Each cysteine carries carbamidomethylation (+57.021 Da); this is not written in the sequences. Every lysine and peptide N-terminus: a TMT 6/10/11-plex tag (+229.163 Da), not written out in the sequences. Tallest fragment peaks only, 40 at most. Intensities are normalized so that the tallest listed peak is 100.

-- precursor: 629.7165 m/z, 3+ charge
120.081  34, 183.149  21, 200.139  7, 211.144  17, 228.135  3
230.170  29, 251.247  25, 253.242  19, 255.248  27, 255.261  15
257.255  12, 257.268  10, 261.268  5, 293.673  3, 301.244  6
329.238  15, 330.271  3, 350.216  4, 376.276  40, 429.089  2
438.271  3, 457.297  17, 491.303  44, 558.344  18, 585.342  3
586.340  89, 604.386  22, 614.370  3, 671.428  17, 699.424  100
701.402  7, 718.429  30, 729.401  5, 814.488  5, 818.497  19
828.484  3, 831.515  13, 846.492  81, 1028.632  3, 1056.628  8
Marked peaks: b(4) = 699.42; b(3) = 586.34; b(5) = 846.49; y(2) = 491.30; y(1) = 376.28; imm F = 120.08; y(4) = 718.43; cleaved tag = 230.17; y(3) = 604.39; internal PL-CO = 183.15; a(5) = 818.50; a(3) = 558.34; a(4) = 671.43; b(2) = 457.30; internal PL = 211.14; b(1) = 329.24; y(5) = 831.52; b(7) = 1056.63; internal LN-CO = 200.14; y(4)-NH3 = 701.40; a(1) = 301.24; y(5)-NH3 = 814.49; internal PLLN = 438.27; internal LN = 228.14; a(7) = 1028.63; b(5)-H2O = 828.48
Leading candidate: VQELFPLLNIDK
How sure: high, 99%
Modified residues: only the fixed ones
Theoretical neutral mass: 1886.1283 Da
Neutral mass: 1886.128 Da

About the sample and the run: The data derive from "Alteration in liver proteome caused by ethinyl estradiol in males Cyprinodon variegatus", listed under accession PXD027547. This one is from Cyprinodon variegatus. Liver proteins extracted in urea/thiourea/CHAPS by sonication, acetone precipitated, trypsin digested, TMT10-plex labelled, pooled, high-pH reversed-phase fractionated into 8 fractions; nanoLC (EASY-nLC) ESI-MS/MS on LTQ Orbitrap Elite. Recorded for this sample: run type: fraction series; material: liver; sex: male; TMT mix: 5 ethinyl estradiol 100 ng/L pools and 5 solvent control (DMSO) pools; time: 7 days exposure. Proteins were cut into peptides with trypsin. The spectra were recorded on LTQ Orbitrap Elite.